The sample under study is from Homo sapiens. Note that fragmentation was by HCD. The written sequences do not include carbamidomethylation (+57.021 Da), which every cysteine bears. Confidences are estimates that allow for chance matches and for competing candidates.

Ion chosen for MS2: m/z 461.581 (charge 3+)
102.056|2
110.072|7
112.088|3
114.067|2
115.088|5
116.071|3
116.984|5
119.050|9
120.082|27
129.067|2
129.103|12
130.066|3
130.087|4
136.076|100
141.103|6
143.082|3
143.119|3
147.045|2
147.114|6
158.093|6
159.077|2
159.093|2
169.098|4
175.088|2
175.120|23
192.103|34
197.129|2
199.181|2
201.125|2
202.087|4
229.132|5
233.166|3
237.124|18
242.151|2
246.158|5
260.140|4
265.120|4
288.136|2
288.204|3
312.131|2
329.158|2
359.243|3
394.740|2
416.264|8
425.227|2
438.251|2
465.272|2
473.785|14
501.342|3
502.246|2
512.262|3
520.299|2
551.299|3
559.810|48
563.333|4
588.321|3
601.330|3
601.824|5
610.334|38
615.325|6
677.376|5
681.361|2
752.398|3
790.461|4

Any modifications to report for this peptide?
Modifications to report: none.

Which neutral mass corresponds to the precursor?
First m/z − 1.00728, then × 3: 1381.721 Da.

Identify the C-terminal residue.
The residue is arginine (R).

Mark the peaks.
- 175.12: y1
- 246.16: y2
- 359.24: y3
- 416.26: y4
- 563.33: y5
- 677.38: y6
- 790.46: y7
- 473.79: y8++
- 559.81: y10++
- 610.33: y11++
- 265.12: b2
- 158.09: y1-NH3
- 229.13: y2-NH3
- 465.27: y8-NH3++
- 551.30: y10-NH3++
- 601.33: y11-H2O++
- 601.82: y11-NH3++
- 288.14: b5-H2O++
- 237.12: a2
- 159.08: int TG
- 242.15: int GLA
- 329.16: int GDR
- 112.09: immonium R-NH3
- 120.08: immonium F
- 136.08: immonium Y

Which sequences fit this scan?
YTGDRLNFGLAR [almost certain]

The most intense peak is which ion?
The ion immonium Y gives the peak at m/z 136.076; it corresponds to the immonium ion of tyrosine.

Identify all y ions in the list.
y1, y2, y3, y4, y5, y6, y7, y8, y10 and y11.